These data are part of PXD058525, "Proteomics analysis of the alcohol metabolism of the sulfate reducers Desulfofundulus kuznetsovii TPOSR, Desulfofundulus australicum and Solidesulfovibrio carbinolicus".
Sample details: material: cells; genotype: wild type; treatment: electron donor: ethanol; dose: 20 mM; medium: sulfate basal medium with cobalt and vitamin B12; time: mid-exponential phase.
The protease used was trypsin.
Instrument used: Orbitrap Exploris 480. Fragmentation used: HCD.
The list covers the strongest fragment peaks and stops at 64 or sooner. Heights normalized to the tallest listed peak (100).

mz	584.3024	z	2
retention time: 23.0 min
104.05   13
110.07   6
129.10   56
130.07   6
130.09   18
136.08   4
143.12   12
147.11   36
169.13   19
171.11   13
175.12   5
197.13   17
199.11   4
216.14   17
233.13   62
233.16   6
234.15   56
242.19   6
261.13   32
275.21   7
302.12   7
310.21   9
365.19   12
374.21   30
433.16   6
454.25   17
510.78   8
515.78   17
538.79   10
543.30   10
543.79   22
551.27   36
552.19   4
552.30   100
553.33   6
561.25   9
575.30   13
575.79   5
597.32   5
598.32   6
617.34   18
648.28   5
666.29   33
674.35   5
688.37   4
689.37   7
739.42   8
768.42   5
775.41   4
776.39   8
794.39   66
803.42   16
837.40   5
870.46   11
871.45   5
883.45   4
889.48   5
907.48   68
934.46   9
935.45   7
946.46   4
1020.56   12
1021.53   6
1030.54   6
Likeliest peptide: M(ox)LIKDWMSK
Certainty: 0.99
Also possible: none
Mods: oxidation on M1 | Explained intensity: 79% | Observed mass: 1166.590 Da
Fragment annotation: immonium M at 104.05, y_1-H2O at 129.10, y_1-NH3 at 130.09, y_1 at 147.11, b_2-CH4SO at 197.13, y_2-H2O at 216.14, a_2 at 233.13, y_2 at 234.15, internal-IK at 242.19, b_2 at 261.13, internal-DW at 302.12, b_3-CH4SO at 310.21, y_3 at 365.19, b_3 at 374.21, y_7 2+ at 454.25, y_8 2+ at 510.78, internal-IKDW at 543.30, y_4 at 551.27, p-CH4SO 2+ at 552.30, internal-KDWM at 561.25, p-H2O 2+ at 575.30, p-NH3 2+ at 575.79, b_5 at 617.34, y_5-H2O at 648.28, y_5 at 666.29, b_6-CH4SO at 739.42, y_6-H2O at 776.39, y_6 at 794.39, b_6 at 803.42, b_7-CH4SO at 870.46, y_7 at 907.48, b_7 at 934.46, y_8 at 1020.56